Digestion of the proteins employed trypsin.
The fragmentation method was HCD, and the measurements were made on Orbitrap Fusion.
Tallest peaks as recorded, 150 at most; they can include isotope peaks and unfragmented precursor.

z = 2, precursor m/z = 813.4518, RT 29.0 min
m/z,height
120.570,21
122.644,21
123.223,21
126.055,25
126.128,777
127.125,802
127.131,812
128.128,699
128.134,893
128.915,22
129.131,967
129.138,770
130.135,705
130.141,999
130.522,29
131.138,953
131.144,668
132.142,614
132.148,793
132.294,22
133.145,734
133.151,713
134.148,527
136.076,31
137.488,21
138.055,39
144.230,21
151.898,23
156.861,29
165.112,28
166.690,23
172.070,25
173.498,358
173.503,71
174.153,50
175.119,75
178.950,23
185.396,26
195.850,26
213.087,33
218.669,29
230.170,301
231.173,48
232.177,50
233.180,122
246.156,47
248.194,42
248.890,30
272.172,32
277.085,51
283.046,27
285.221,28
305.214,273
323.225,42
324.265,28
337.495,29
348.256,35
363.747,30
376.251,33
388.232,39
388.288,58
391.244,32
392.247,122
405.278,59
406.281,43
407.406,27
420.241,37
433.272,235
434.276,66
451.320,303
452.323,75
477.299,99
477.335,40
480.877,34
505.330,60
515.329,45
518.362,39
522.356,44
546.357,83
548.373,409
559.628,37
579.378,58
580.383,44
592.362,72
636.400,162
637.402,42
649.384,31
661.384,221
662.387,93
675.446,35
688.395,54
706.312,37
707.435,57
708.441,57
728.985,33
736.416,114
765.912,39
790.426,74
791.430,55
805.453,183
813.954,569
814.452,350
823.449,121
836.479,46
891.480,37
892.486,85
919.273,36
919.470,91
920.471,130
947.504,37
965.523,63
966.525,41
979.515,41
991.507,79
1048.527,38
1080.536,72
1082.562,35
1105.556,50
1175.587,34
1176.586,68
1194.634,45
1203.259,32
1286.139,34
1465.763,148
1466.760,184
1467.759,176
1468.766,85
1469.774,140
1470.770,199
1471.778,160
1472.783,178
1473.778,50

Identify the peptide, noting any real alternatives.
(+304.21)-QLDEEAGGAK(+304.21) - high

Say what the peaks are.
451.32 (y1); 522.36 (y2); 579.38 (y3); 636.40 (y4); 707.44 (y5); 836.48 (y6); 965.52 (y7); 433.27 (b1); 546.36 (b2); 661.38 (b3); 790.43 (b4); 919.47 (b5); 1175.59 (b9); 505.33 (y2-NH3); 947.50 (y7-H2O); 405.28 (a1); 518.36 (a2); 891.48 (a5); 305.21 (whole tag); 126.13 (tag reporter); 127.13 (tag reporter); 127.13 (tag reporter); 128.13 (tag reporter); 128.13 (tag reporter); 129.13 (tag reporter); 129.14 (tag reporter); 130.14 (tag reporter); 130.14 (tag reporter); 131.14 (tag reporter); 131.14 (tag reporter); 132.14 (tag reporter); 132.15 (tag reporter); 133.15 (tag reporter); 133.15 (tag reporter); 134.15 (tag reporter); 434.28 (b1 isotope); 452.32 (y1 isotope); 580.38 (y3 isotope); 637.40 (y4 isotope); 662.39 (b3 isotope); 791.43 (b4 isotope); 966.53 (y7 isotope)

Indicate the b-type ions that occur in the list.
b1, b2, b3, b4, b5 and b9.

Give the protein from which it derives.
Disks large homolog 5 (Dlg5, A0A8I6GLX4), residues 43 to 52.

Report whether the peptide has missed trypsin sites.
There are none.

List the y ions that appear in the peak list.
y1, y2, y3, y4, y5, y6 and y7.